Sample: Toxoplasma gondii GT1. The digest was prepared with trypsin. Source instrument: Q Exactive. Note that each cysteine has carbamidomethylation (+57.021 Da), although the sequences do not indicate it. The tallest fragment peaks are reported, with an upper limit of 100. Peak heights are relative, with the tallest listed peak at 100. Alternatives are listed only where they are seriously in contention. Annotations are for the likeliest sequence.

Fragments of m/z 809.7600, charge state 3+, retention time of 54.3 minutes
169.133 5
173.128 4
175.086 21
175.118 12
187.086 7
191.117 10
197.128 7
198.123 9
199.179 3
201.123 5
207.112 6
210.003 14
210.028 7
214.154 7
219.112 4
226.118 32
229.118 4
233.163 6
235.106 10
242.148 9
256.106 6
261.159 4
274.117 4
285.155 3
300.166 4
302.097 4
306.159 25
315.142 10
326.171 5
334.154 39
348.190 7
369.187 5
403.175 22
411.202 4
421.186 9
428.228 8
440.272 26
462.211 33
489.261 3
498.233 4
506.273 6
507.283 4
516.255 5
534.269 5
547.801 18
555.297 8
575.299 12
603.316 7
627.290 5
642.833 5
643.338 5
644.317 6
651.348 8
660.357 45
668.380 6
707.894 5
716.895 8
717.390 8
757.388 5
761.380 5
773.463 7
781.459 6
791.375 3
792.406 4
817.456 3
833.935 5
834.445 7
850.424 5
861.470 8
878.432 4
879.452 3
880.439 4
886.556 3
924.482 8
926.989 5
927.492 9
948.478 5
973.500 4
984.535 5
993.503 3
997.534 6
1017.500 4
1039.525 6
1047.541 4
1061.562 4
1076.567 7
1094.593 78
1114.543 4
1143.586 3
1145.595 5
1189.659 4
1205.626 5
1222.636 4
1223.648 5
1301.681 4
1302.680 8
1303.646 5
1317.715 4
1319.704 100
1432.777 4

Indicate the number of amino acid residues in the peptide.
Peptide length = 19 residues.

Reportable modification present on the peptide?
Nope.

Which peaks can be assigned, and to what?
175.118: y(1); 440.272: y(3); 555.297: y(4); 668.380: y(5); 781.459: y(6); 997.534: y(8); 1094.593: y(9); 547.801: y(9)²⁺; 1222.636: y(10); 1319.704: y(11); 660.357: y(11)²⁺; 1432.777: y(12); 716.895: y(12)²⁺; 833.935: y(14)²⁺; 926.989: y(15)²⁺; 1047.541: y(17)²⁺; 334.154: b(2); 462.211: b(3); 575.299: b(4); 761.380: b(5); 1205.626: b(9); 651.348: y(5)-NH3; 1076.567: y(9)-H2O; 603.316: y(10)-NH3²⁺; 1301.681: y(11)-H2O; 1302.680: y(11)-NH3; 707.894: y(12)-H2O²⁺; 306.159: a(2); 198.123: internal PQ-CO; 201.123: internal LD-CO; 207.112: internal SF-CO; 214.154: internal QL-CO; 226.118: internal PQ; 229.118: internal LD; 233.163: internal FI-CO; 235.106: internal SF; 242.148: internal QL; 256.106: internal WS-H2O; 261.159: internal FI; 274.117: internal WS; 315.142: internal WQ; 348.190: internal SFI; 403.175: internal WSF-H2O; 421.186: internal WSF; 428.228: internal WQL; 534.269: internal LWSF; 717.390: y(12)²⁺+i; 927.492: y(15)²⁺+i; 1223.648: y(10)+i

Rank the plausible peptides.
FWQLWSFIPQPSELLDHKR
Match probability: 0.99
Could also be: none

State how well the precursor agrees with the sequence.
The calculated m/z is 809.7585, so the error is +1.9 ppm.

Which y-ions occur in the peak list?
y1, y3, y4, y5, y6, y8, y9, y10, y11, y12, y14, y15 and y17.

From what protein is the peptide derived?
Putative eukaryotic initiation factor-4E (TGGT1_223410, A0A125YS61), residues 69 to 87.

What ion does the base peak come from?
Peak m/z 1319.704 -> y(11): the last 11 residues (PQPSELLDHKR), charge 1+.